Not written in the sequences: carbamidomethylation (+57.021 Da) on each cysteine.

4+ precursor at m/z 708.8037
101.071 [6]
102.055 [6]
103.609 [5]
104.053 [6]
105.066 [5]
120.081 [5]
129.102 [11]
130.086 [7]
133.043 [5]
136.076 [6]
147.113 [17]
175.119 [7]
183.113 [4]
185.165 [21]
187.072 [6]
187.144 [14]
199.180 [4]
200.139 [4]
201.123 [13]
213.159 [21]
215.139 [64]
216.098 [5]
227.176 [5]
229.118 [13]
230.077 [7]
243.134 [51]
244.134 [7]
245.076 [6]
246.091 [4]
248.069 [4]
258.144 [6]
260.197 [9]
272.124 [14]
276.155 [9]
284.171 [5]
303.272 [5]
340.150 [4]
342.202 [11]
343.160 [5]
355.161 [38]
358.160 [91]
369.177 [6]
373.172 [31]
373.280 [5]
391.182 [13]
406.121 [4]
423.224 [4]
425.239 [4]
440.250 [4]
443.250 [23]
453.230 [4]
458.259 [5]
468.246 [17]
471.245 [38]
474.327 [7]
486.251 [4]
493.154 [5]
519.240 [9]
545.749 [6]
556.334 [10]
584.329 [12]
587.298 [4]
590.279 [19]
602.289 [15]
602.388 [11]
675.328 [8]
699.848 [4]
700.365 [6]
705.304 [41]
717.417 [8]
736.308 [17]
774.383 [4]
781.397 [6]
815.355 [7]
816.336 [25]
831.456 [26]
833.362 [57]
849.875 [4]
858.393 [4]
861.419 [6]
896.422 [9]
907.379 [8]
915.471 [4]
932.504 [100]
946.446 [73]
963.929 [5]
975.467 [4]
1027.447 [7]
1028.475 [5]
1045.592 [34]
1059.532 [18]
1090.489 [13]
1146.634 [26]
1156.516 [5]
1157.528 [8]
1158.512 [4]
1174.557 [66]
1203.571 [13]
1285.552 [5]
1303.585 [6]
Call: MNCSPTSQIDNIGEEEMDASTTHHK, very likely, 90%
Modifications: only the fixed ones
Calculated monoisotopic mass: 2831.1797 Da
Bonds covered: 14 of 24
Source protein: RAC-gamma serine/threonine-protein kinase (AKT3, Q9Y243)
Position in protein: 117-141
Protein's organism: Homo sapiens
Precursor neutral mass: 2831.186 Da
Peak annotations: y_1+ at 147.113, y_13++ at 736.308, y_1-H2O+ at 129.102, y_8+ at 896.422, y_16++ at 907.379, y_1-NH3+ at 130.086, immonium E at 102.055, immonium M at 104.053, y_7+ at 781.397, immonium Q at 101.071, y_10+ at 1156.516, y_9+++ at 343.160, immonium C(cam) at 133.043, b_4+ at 493.154, y_17++ at 963.929, y_11+ at 1285.552, y_2+ at 284.171, b_2+ at 246.091, y_15++ at 849.875, b_3+ at 406.121
Another precursor seems to contribute: LEDLLQDAQDEK, charge 2, m/z 708.85; its peaks: b_2+ at 243.134, y_2+ at 276.155, b_3+ at 358.160, y_3+ at 391.182, b_4+ at 471.245, y_4+ at 519.240, b_5+ at 584.329, y_5+ at 590.279, y_6+ at 705.304, y_7+ at 833.362, y_8+ at 946.446, y_9+ at 1059.532, y_10+ at 1174.557

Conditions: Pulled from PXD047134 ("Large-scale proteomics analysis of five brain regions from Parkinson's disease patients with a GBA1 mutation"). The analysed material came from Homo sapiens. Recorded for this sample: material: brain tissue; clinical group: idiopathic Parkinson's disease. Proteins were digested with trypsin. Mass spectrometer: Q Exactive HF. Fragmentation method: HCD.